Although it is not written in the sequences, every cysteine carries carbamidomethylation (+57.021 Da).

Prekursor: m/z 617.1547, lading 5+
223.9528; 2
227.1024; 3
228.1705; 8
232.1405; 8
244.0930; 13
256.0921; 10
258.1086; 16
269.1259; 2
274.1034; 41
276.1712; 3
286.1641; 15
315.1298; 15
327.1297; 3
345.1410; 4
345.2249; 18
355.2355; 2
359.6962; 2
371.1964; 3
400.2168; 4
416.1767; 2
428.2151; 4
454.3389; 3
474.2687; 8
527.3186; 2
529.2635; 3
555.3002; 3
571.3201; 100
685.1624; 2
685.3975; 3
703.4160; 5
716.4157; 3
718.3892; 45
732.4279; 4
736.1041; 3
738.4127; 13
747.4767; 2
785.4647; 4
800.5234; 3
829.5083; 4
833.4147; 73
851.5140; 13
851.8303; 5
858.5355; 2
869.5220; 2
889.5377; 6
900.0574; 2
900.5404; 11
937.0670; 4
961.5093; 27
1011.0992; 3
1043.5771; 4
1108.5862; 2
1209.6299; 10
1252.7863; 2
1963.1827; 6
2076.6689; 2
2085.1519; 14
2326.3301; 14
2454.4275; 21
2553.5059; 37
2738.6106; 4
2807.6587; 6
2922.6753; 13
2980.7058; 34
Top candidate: TGDAAIVKIKPVRPLAIETFKDFPEIGR 99%
Mods: none
Calculated mass: 3080.7386 Da
Precursor mass error: -0.5 ppm
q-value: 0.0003
From protein: Elongation factor 1-alpha (ef1a, A0A060HQ54)
Taxon: Nitrososphaera viennensis
Residues whose order the peaks leave open: G2-D3, P11-E18, G27-R28
Fragment ions: 227.1024 internal-PE, 228.1705 internal-VK, 232.1405 y2, 244.0930 internal-GDA, 256.0921 b3-18, 258.1086 internal-DAA, 274.1034 b3, 276.1712 internal-FK, 286.1641 y5^2, 315.1298 internal-GDAA, 327.1297 b4-18, 345.1410 b4, 345.2249 y3, 355.2355 internal-AAIV, 359.6962 y6^2, 416.1767 b5, 454.3389 internal-IVKI, 474.2687 y4, 529.2635 b6, 571.3201 y5, 718.3892 y6, 738.4127 y19^3, 833.4147 y7, 851.8303 y22^3, 889.5377 y23^3, 937.0670 b18^2, 961.5093 y8, 1108.5862 y9, 1209.6299 y10, 2085.1519 y18, 2326.3301 y20, 2454.4275 y21, 2553.5059 y22, 2980.7058 y27

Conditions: Sample source (organism): Nitrososphaera viennensis EN76. Sample conditions: strain: EN76; material: cells; treatment: copper limitation (TETA chelator); time: 13 days; extract: TRIzol protein extract. Enzymatic digestion was performed using trypsin. The spectra were recorded on Q Exactive Plus. Fragments with a clear isotope pattern were recalculated as singly charged ions.